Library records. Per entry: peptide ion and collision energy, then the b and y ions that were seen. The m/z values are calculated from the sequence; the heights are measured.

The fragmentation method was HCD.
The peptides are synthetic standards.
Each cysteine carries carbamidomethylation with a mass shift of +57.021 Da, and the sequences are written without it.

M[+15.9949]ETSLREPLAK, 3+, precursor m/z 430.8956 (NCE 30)
147.113 ... 100 (y1)
214.647 ... 4 (y4^2)
218.150 ... 57 (y2)
277.085 ... 11 (b2)
331.234 ... 11 (y3)
357.219 ... 16 (y6^2)
413.761 ... 17 (y7^2)
428.287 ... 32 (y4)
432.200 ... 8 (b7^2)
457.277 ... 63 (y8^2)
480.726 ... 4 (b8^2)
507.801 ... 85 (y9^2)
572.322 ... 39 (y10^2)
913.547 ... 3 (y8)

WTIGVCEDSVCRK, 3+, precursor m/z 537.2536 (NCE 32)
147.113 ... 8 (y1)
281.660 ... 1 (y4^2)
288.134 ... 14 (b2)
303.214 ... 5 (y2)
325.176 ... 12 (y5^2)
382.690 ... 2 (y6^2)
447.211 ... 4 (y7^2)
463.245 ... 20 (y3)
527.226 ... 51 (y8^2)
557.308 ... 2 (b5)
562.313 ... 11 (y4)
576.760 ... 16 (y9^2)
605.271 ... 100 (y10^2)
649.345 ... 34 (y5)
661.813 ... 74 (y11^2)
712.337 ... 38 (y12^2)
717.339 ... 7 (b6)
732.324 ... 11 (b12^2)
764.372 ... 30 (y6)
893.415 ... 28 (y7)
1053.445 ... 36 (y8)
1152.514 ... 2 (y9)
1209.535 ... 20 (y10)

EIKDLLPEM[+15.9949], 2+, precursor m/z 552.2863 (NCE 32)
166.053 ... 48 (y1)
243.134 ... 2 (b2)
295.096 ... 11 (y2)
371.229 ... 1 (b3)
392.149 ... 100 (y3)
486.256 ... 9 (b4)
505.233 ... 6 (y4)
599.340 ... 13 (b5)
712.424 ... 16 (b6)
861.439 ... 6 (y7)
938.519 ... 3 (b8)

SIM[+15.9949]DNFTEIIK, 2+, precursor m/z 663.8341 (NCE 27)
147.113 ... 35 (y1)
201.123 ... 52 (b2)
260.197 ... 32 (y2)
348.159 ... 23 (b3)
373.281 ... 17 (y3)
463.186 ... 5 (b4)
502.324 ... 15 (y4)
563.776 ... 100 (y9^2)
577.229 ... 3 (b5)
603.371 ... 30 (y5)
620.318 ... 11 (y10^2)
724.297 ... 5 (b6)
750.440 ... 29 (y6)
864.483 ... 30 (y7)
954.387 ... 3 (b8)
979.509 ... 80 (y8)
1067.471 ... 3 (b9)
1126.545 ... 94 (y9)

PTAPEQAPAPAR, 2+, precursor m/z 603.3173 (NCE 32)
175.119 ... 3 (y1)
199.108 ... 17 (b2)
270.145 ... 13 (b3)
343.209 ... 5 (y3)
414.246 ... 2 (y4)
468.749 ... 33 (y9^2)
496.240 ... 2 (b5)
504.267 ... 15 (y10^2)
511.299 ... 45 (y5)
582.336 ... 20 (y6)
624.299 ... 2 (b6)
695.336 ... 2 (b7)
710.394 ... 18 (y7)
839.437 ... 11 (y8)
936.490 ... 100 (y9)
1007.527 ... 28 (y10)
1108.575 ... 16 (y11)

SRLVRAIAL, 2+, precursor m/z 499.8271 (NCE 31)
132.102 ... 42 (y1)
203.139 ... 74 (y2)
244.140 ... 30 (b2)
306.701 ... 40 (b5^2)
342.219 ... 19 (b6^2)
398.761 ... 27 (b7^2)
434.280 ... 56 (b8^2)
456.293 ... 18 (b4)
543.361 ... 15 (y5)
642.430 ... 38 (y6)
755.514 ... 100 (y7)

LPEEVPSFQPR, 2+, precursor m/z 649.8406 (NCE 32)
211.144 ... 7 (b2)
272.172 ... 4 (y2)
340.187 ... 5 (b3)
366.195 ... 4 (y6^2)
400.230 ... 1 (y3)
469.229 ... 14 (b4)
547.299 ... 1 (y4)
568.298 ... 5 (b5)
593.299 ... 13 (y10^2)
634.331 ... 4 (y5)
731.383 ... 100 (y6)
830.452 ... 13 (y7)
959.495 ... 13 (y8)
1088.537 ... 14 (y9)
1185.590 ... 3 (y10)

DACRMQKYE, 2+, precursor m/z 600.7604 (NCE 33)
148.060 ... 37 (y1)
187.071 ... 18 (b2)
311.124 ... 82 (y2)
347.102 ... 7 (b3)
381.655 ... 2 (b6^2)
439.219 ... 22 (y3)
445.702 ... 8 (b7^2)
503.203 ... 21 (b4)
507.728 ... 6 (y7^2)
527.234 ... 100 (b8^2)
543.247 ... 13 (y8^2)
567.277 ... 2 (y4)
634.244 ... 25 (b5)
698.318 ... 1 (y5)
762.302 ... 93 (b6)
854.419 ... 4 (y6)
890.397 ... 100 (b7)
1014.450 ... 10 (y7)
1053.460 ... 2 (b8)

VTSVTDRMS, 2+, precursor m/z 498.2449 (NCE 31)
106.050 ... 3 (y1)
201.123 ... 32 (b2)
288.155 ... 3 (b3)
354.671 ... 1 (y6^2)
393.191 ... 8 (y3)
448.711 ... 2 (y8^2)
508.218 ... 8 (y4)
609.266 ... 53 (y5)
708.334 ... 21 (y6)
795.367 ... 100 (y7)
896.414 ... 26 (y8)

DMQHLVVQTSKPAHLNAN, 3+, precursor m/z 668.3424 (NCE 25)
133.061 ... 67 (y1)
512.192 ... 33 (b4)
625.276 ... 33 (b5)
689.875 ... 33 (y13^2)
724.345 ... 67 (b6)
736.374 ... 100 (y7)
746.418 ... 67 (y14^2)
786.901 ... 67 (b14^2)
814.947 ... 100 (y15^2)
823.413 ... 33 (b7)
843.443 ... 67 (b15^2)